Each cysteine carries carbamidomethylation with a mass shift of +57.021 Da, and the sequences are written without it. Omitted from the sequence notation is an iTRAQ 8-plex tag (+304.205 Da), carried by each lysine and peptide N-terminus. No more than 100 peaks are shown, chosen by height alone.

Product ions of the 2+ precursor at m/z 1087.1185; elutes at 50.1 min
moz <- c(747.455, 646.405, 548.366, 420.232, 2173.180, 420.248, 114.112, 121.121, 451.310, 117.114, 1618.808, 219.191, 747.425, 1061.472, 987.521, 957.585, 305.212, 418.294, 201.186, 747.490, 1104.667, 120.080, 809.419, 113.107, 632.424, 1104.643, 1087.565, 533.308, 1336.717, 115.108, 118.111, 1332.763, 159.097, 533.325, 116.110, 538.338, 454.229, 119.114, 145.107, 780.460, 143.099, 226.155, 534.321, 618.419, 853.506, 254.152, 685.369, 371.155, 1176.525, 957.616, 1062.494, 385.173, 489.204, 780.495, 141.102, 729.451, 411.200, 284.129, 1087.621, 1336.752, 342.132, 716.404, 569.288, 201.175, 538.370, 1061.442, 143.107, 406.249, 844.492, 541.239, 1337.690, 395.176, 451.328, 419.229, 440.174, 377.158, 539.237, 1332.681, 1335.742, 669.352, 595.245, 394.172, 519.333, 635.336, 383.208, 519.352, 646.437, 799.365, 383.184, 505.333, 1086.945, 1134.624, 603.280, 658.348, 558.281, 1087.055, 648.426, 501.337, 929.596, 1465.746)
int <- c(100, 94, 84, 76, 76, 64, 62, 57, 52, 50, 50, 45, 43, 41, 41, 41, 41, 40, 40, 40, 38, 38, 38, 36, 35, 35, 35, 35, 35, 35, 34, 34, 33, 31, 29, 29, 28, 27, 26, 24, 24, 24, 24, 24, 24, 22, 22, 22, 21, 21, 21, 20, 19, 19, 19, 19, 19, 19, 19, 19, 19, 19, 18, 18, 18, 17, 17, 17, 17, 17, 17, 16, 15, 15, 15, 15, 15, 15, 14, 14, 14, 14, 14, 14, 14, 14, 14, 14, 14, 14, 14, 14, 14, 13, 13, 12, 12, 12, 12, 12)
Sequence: DLLPEDFWFSAPK, probability 0.99
Chemical formula: C90[13C]14H153N21[15N]2O27
Calculated mass: 2172.1717 Da
Bond coverage: 7 of 12
Observed mass: 2172.222 Da
Ions assigned: y(1) (451.310) | y(2) (548.366) | y(5) (853.506) | b(1) (420.232) | b(2) (533.325) | b(3) (646.405) | b(6) (987.521) | a(2) (505.333) | a(3) (618.419) | p (2173.180) | whole tag (305.212) | reporter ion (113.107) | reporter ion (114.112) | reporter ion (115.108) | reporter ion (116.110) | reporter ion (117.114) | reporter ion (118.111) | reporter ion (119.114) | reporter ion (121.121)

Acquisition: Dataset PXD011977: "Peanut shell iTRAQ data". Sample species: Arachis hypogaea. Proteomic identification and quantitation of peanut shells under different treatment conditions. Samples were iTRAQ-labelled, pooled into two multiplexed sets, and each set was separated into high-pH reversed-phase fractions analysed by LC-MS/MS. The sample: run type: fraction series; material: shell; extract: high-pH reversed-phase peptide fraction; itraq channels: mixed treatment conditions. Proteolytic enzyme: trypsin. Run on TripleTOF 5600.